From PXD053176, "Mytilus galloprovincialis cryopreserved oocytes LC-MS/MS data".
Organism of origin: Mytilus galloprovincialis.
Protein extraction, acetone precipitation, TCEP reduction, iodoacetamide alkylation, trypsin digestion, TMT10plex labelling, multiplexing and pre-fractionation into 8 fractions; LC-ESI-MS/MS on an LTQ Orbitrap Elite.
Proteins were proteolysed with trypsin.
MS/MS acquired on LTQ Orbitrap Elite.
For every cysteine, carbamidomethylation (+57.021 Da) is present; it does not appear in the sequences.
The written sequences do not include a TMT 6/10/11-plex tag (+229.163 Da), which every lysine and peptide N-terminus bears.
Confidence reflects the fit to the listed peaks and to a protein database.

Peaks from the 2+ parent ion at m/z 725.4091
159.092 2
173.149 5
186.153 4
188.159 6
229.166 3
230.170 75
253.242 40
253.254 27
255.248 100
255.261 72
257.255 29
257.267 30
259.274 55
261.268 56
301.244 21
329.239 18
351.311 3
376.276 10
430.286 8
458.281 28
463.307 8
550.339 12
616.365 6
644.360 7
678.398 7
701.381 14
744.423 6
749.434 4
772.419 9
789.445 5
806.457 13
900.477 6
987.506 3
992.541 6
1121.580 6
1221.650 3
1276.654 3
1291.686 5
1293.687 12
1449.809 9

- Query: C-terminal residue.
  K = lysine.

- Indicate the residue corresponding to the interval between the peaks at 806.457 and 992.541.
  With a residue mass of 186.079, tryptophan (W) matches the gap of 186.084.

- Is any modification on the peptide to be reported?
  Nope.

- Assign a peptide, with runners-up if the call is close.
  {"VEWGAQSSK": "almost certain, 99%"}

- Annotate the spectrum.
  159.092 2 imm(W)
173.149 5 ?
186.153 4 ?
188.159 6 ?
229.166 3 ?
230.170 75 tag ion
253.242 40 ?
253.254 27 ?
255.248 100 ?
255.261 72 ?
257.255 29 ?
257.267 30 ?
259.274 55 ?
261.268 56 ?
301.244 21 a1
329.239 18 b1
351.311 3 ?
376.276 10 y1
430.286 8 a2
458.281 28 b2
463.307 8 y2
550.339 12 y3
616.365 6 a3
644.360 7 b3
678.398 7 y4
701.381 14 b4
744.423 6 a5
749.434 4 y5
772.419 9 b5
789.445 5 ?
806.457 13 y6
900.477 6 b6
987.506 3 b7
992.541 6 y7
1121.580 6 y8
1221.650 3 ?
1276.654 3 ?
1291.686 5 ?
1293.687 12 ?
1449.809 9 precursor

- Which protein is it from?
  Retinoid-inducible serine carboxypeptidase (MGAL_10B028451, A0A8B6FDV4), residues 314 to 322 (shared; other genes: 1).

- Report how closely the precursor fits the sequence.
  Calc. m/z 725.4087, error +0.5 ppm.